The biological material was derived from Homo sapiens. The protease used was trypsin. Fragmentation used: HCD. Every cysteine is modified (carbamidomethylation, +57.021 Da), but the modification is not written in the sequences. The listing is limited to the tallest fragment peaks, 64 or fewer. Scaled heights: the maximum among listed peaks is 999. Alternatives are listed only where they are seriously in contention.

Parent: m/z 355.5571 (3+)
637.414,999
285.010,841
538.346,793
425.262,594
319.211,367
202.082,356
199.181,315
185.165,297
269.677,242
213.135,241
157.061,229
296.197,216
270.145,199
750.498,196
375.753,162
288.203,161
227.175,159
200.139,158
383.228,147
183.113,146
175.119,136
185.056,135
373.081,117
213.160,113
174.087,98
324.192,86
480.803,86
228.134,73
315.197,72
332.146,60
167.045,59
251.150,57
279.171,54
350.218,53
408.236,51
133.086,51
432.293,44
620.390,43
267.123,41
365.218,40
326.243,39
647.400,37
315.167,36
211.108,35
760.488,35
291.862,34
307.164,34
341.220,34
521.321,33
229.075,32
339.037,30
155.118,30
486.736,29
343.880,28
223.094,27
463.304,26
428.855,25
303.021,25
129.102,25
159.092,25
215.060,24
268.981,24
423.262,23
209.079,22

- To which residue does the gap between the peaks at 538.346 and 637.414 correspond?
  The spacing of 99.068 matches valine (V), whose residue mass is 99.068.

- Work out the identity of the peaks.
  637.414 [y5+] | 538.346 [y4+] | 425.262 [y3+] | 319.211 [y5++] | 202.082 [b2+] | 199.181 [int(LI-CO)] | 185.165 [int(IV-CO)] | 269.677 [y4++] | 213.135 [y3++] | 750.498 [y6+] | 375.753 [y6++] | 288.203 [y2+] | 227.175 [int(LI)] | 200.139 [int(NL-CO)] | 175.119 [y1+] | 185.056 [b2-NH3+] | 213.160 [int(IV)] | 174.087 [a2+] | 480.803 [y8-NH3++] | 228.134 [int(NL)] | 251.150 [int(LH)] | 350.218 [int(VLH)] | 408.236 [y3-NH3+] | 432.293 [y7++] | 620.390 [y5-NH3+] | 326.243 [int(LIV)] | 315.167 [b3+] | 341.220 [int(NLI)] | 521.321 [y4-NH3+] | 463.304 [int(IVLH)]

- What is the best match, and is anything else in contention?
  - SNLIVLHLR (prob. 0.99)